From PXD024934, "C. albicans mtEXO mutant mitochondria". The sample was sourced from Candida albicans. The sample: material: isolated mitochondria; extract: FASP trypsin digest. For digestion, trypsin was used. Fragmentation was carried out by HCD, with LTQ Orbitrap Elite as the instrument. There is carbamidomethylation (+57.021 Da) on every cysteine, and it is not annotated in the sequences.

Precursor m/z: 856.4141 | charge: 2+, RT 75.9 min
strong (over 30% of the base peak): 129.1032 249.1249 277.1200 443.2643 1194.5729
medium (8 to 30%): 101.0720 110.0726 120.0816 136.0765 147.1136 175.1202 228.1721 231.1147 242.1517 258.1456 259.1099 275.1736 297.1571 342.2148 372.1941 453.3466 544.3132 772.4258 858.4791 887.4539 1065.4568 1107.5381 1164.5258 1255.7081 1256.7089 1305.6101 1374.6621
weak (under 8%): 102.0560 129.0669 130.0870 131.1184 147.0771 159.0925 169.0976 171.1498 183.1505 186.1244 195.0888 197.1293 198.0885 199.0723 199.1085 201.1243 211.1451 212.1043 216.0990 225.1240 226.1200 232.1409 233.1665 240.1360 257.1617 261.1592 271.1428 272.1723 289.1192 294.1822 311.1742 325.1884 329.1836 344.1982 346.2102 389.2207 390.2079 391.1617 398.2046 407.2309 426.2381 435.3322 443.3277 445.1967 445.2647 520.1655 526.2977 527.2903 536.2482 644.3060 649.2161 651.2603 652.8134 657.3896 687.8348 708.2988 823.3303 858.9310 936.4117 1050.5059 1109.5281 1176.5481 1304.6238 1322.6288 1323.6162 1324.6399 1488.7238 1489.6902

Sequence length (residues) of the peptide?
Number of residues: 15.

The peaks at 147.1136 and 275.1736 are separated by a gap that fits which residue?
Subtraction gives 128.0600, which matches the residue mass of glutamine (Q) (128.0586).

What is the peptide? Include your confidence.
EFIQSGYDDITPAQK
ID confidence: firm
Alternative assignments: -

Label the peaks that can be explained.
imm(Q): 101.07
a1: 102.06
imm(F): 120.08
y1-H2O: 129.10
y1-NH3: 130.09
imm(Y): 136.08
y1: 147.11
int(PA): 169.10
int(QS-H2O): 198.09
int(TP): 199.11
int(QS): 216.10
int(FI-CO): 233.17
int(IQ): 242.15
a2: 249.12
y2-H2O: 257.16
y2-NH3: 258.15
b2-H2O: 259.11
int(FI): 261.16
y2: 275.17
b2: 277.12
int(PAQ): 297.16
y3-NH3: 329.18
y3: 346.21
b3-H2O: 372.19
int(FIQ): 389.22
b3: 390.21
int(TPAQ): 398.20
y4-NH3: 426.24
y4: 443.26
int(DDIT): 445.20
y5-H2O: 526.30
y5-NH3: 527.29
y5: 544.31
b6-H2O: 644.31
y12-H2O²⁺: 652.81
y7: 772.43
y8: 887.45
y10: 1107.54
y11: 1194.57
y12-H2O: 1304.62
y12-NH3: 1305.61
y12: 1322.63

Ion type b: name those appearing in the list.
b2 and b3.